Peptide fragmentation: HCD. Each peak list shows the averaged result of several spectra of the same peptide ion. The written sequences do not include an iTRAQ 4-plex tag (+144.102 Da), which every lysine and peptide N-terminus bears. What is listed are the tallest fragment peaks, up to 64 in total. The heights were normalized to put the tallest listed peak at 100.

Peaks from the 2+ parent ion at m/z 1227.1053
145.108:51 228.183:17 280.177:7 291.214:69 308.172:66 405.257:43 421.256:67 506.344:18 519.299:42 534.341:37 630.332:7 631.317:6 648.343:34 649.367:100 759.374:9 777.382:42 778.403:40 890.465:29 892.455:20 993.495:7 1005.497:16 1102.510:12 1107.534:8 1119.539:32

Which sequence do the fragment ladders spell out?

A precursor at m/z 1227.1053 with charge 2+ means a neutral mass of 2452.196 Da.

The y series is read from the C-terminus and starts from water plus a proton (19.018):
y1 291.214: +272.196 = K(+144.10)
y2 405.257: +114.043 = N
y3 519.299: +114.042 = N
y4 648.343: +129.044 = E
y5 777.382: +129.039 = E
y6 890.465: +113.083 = L/I
y7 1005.497: +115.032 = D
y8 1119.539: +114.042 = N
Step from the final y ion to the whole peptide (MH+): 1333.66 = a gap (residues unknown)

The b series is read from the N-terminus and starts from a proton (1.007):
b1 308.172: +307.165 = Y with the terminal +144.10
b2 421.256: +113.084 = L/I
b3 534.341: +113.085 = L/I
b4 649.367: +115.026 = D
b5 778.403: +129.036 = E
b6 892.455: +114.052 = N
b7 993.495: +101.040 = T
b8 1107.534: +114.039 = N

b 1107.534 plus y 1119.539 differs from the neutral mass plus two protons by 227.14 = a gap consistent with A + R, or L/I + N, or Q + V

These steps get as far as YLLDENTN{227.14}NDLEENNK, leaving the gaps open. L = Leu or Ile.

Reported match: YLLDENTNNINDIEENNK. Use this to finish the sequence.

Gap 227.14 -> NI (227.127)
The peptide's calculated mass is 2452.196 Da.

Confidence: 0.99
What each peak is:
tag ion	145.108
a1	280.177
y1	291.214
b1	308.172
y2	405.257
b2	421.256
a3	506.344
y3	519.299
b3	534.341
y4-H2O	630.332
y4-NH3	631.317
y4	648.343
b4	649.367
y5-H2O	759.374
y5	777.382
b5	778.403
y6	890.465
b6	892.455
b7	993.495
y7	1005.497
y8-NH3	1102.510
b8	1107.534
y8	1119.539